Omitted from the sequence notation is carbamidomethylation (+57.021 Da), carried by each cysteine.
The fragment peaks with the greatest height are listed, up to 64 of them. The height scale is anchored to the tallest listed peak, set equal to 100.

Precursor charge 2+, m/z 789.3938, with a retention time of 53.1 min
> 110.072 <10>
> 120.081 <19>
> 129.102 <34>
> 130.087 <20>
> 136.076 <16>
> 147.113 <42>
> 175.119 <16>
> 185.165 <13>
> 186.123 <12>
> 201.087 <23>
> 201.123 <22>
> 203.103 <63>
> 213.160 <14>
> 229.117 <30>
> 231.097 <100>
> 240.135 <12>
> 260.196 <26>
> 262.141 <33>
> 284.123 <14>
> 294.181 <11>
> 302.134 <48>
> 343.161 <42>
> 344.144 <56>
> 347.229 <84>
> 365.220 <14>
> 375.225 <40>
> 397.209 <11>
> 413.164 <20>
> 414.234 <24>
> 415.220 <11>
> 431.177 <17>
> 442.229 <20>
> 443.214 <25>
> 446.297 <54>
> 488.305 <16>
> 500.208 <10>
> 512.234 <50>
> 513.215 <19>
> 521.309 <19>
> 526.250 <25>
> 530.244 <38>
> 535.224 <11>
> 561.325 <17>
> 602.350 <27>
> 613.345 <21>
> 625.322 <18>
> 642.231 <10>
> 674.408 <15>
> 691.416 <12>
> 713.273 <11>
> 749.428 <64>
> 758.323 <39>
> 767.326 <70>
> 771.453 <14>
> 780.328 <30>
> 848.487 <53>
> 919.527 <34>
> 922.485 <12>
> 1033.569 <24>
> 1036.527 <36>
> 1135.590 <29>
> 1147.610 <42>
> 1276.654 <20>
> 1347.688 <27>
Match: TEAENNAVFNILDK
Estimated confidence: 99%
Mods: none
Calculated mass: 1576.7733 Da
Intensity explained: 44%
Bond coverage: 11 of 13
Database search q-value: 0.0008
Protein match: C-type lectin domain-containing protein (PSYICH_LOCUS7228, A0A9P0CVH3)
Position in protein: 76-89
Termini: one end was not made by the enzyme
Residues the ladder does not order: T1-E2, V8-F9
Interpreted peaks: [(120.081, "F immonium"), (129.102, "y1-H2O+"), (130.087, "y1-NH3+"), (147.113, "y1+"), (201.087, "internal EA"), (201.123, "internal LD-CO"), (203.103, "a2+"), (229.117, "internal LD"), (231.097, "b2+"), (262.141, "y2+"), (284.123, "b3-H2O+"), (302.134, "b3+"), (375.225, "y3+"), (413.164, "b4-H2O+"), (431.177, "b4+"), (488.305, "y4+"), (602.350, "y5+"), (642.231, "b6-NH3+"), (713.273, "b7-NH3+"), (848.487, "y7+"), (919.527, "y8+"), (1033.569, "y9+"), (1147.610, "y10+"), (1276.654, "y11+"), (1347.688, "y12+")]

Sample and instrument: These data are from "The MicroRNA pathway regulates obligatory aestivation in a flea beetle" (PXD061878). The sample was taken from Psylliodes chrysocephalus. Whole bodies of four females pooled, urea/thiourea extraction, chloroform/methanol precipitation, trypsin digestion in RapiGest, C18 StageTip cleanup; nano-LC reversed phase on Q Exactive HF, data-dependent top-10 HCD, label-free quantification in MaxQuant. The sample: material: whole body, adult females (pool of 4). The proteins had been digested by trypsin. The spectra were recorded with HCD fragmentation.